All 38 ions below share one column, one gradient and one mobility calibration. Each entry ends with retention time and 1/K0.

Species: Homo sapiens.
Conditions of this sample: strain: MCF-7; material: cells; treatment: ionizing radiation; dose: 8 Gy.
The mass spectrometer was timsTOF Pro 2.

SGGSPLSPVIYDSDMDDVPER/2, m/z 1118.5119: 53.6 min, 1/K0 1.217
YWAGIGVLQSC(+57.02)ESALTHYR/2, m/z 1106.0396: 62.4 min, 1/K0 1.341
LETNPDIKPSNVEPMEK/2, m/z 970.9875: 24.0 min, 1/K0 1.161
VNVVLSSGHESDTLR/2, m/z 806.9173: 19.3 min, 1/K0 1.120
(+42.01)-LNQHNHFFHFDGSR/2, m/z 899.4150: 31.4 min, 1/K0 1.119
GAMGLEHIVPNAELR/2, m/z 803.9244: 41.0 min, 1/K0 1.099
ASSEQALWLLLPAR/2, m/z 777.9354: 74.0 min, 1/K0 1.048
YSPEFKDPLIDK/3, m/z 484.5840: 36.4 min, 1/K0 0.790
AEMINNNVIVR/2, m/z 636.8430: 25.3 min, 1/K0 0.936
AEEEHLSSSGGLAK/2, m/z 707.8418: 6.6 min, 1/K0 0.995
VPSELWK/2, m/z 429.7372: 22.1 min, 1/K0 0.776
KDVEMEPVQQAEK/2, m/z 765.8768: 8.7 min, 1/K0 1.004
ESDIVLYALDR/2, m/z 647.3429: 53.2 min, 1/K0 0.949
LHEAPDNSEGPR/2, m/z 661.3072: 3.8 min, 1/K0 0.931
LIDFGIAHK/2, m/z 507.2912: 27.7 min, 1/K0 0.886
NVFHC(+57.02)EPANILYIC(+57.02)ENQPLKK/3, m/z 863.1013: 44.7 min, 1/K0 1.074
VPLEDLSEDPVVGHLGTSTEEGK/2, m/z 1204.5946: 50.2 min, 1/K0 1.294
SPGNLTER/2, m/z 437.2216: 1.3 min, 1/K0 0.790
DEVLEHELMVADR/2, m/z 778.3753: 39.7 min, 1/K0 1.050
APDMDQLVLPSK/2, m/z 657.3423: 40.5 min, 1/K0 0.959
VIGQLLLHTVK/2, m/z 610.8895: 34.2 min, 1/K0 0.996
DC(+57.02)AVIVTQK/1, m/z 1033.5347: 11.2 min, 1/K0 0.987
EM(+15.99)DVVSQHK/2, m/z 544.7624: 4.9 min, 1/K0 0.868
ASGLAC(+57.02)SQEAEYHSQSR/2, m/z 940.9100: 6.7 min, 1/K0 1.148
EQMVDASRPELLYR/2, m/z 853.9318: 31.3 min, 1/K0 1.141
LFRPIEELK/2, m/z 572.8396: 27.8 min, 1/K0 0.946
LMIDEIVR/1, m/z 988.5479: 47.4 min, 1/K0 1.191
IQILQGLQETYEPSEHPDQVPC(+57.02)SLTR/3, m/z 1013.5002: 57.3 min, 1/K0 1.037
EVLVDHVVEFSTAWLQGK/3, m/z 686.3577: 78.6 min, 1/K0 0.961
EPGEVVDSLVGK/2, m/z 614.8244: 34.4 min, 1/K0 0.942
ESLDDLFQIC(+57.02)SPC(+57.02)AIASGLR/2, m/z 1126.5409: 80.0 min, 1/K0 1.248
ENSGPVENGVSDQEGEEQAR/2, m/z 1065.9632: 10.4 min, 1/K0 1.150
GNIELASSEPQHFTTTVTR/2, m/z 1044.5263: 30.7 min, 1/K0 1.247
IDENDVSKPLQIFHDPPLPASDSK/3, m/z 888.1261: 54.4 min, 1/K0 1.087
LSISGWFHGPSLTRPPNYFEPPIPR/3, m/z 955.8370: 71.7 min, 1/K0 1.060
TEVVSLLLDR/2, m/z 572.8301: 53.9 min, 1/K0 0.922
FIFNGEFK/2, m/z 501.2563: 42.6 min, 1/K0 0.835
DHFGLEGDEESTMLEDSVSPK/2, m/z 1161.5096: 49.7 min, 1/K0 1.258